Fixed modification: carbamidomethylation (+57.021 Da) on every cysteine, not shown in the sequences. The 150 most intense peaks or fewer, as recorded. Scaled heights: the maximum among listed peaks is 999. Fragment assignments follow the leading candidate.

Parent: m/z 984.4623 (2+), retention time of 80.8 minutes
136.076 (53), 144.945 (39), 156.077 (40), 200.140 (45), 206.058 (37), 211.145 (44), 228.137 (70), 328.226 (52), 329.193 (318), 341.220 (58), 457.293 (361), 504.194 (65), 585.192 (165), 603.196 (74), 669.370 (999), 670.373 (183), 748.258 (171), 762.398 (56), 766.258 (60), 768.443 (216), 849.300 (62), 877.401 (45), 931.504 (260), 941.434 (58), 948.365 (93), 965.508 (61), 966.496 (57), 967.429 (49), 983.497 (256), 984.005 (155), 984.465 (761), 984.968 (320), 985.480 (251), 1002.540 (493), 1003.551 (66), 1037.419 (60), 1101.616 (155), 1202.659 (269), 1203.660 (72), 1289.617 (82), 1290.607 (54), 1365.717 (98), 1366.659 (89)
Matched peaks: 329.193: y3, 457.293: y4, 669.370: y6, 768.443: y7, 931.504: y8, 1002.540: y9, 1101.616: y10, 1202.659: y11, 1365.717: y12, 762.398: y14²⁺, 603.196: b6, 766.258: b7, 1037.419: b10, 585.192: b6-H2O, 748.258: b7-H2O, 849.300: b8-H2O, 948.365: b9-H2O, 984.465: precursor²⁺, 136.076: imm Y, 670.373: y6 iso1, 984.968: precursor²⁺ iso1, 1003.551: y9 iso1, 1203.660: y11 iso1
Assignment: (+43.01)-DNGDGTYTVAYVPDKPGR [80%]
Precursor neutral mass: 1966.910 Da

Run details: Derived from Nematostella vectensis. Protease for the digest: trypsin. Instrument: Q Exactive; fragmentation: HCD.